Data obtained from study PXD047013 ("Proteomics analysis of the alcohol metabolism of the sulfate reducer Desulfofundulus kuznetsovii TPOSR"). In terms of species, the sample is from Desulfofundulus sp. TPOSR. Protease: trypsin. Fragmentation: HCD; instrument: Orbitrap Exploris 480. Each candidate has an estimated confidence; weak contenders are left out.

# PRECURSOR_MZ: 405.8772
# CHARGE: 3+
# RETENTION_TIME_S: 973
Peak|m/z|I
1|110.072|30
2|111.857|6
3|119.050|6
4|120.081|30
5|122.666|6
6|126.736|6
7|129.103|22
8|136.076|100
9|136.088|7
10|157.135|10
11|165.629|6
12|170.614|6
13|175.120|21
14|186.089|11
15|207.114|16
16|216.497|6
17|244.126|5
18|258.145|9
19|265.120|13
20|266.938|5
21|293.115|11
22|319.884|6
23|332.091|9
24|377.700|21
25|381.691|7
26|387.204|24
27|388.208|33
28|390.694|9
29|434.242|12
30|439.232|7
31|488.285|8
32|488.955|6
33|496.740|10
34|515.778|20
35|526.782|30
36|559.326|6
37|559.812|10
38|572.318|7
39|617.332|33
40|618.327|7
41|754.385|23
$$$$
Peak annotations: 175.120 [y1] | 488.285 [y4] | 617.332 [y5] | 754.385 [y6] | 377.700 [y6²⁺] | 434.242 [y7²⁺] | 526.782 [y9²⁺] | 207.114 [a2] | 186.089 [internal AN] | 110.072 [imm(H)] | 136.076 [imm(Y)]
Possible identities:
  YANLHEEIAR, high
Modifications: none
Formula: C53H82N16O17
Calculated mass: 1214.6044 Da
Precursor mass error: +4.4 ppm
Bonds covered: 6 of 9
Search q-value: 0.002
Precursor neutral mass: 1214.610 Da
Stretches of unproven order: A2-N3, E7-A9